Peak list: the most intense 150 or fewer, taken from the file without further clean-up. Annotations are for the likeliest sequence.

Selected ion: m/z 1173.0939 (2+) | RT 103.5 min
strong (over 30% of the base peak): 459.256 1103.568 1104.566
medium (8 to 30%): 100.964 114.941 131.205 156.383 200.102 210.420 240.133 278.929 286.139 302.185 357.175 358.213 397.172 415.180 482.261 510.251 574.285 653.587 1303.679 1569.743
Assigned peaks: 459.256 y5, 574.285 y6, 1103.568 y11, 1303.679 y13, 415.180 b4, 397.172 b4-H2O, 510.251 b5-H2O, 200.102 int(AQ), 286.139 int(LDG), 357.175 int(DGLA), 358.213 int(LPF), 1104.566 y11 M+1
Sequence: ELDGLAQTDVSLPFITADASGPK
P(correct): 0.60
Competing matches: none found

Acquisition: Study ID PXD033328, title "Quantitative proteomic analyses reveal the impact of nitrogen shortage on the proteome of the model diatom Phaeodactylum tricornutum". Sample species: Phaeodactylum tricornutum. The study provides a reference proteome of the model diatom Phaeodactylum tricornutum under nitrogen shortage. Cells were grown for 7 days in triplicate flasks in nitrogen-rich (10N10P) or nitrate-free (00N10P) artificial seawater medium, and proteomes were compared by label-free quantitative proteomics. Sample details: strain: Pt1 CCMP2561; material: cells; time: 7 days. Protease for the digest: trypsin. How were the spectra acquired? On Q Exactive HF, using HCD.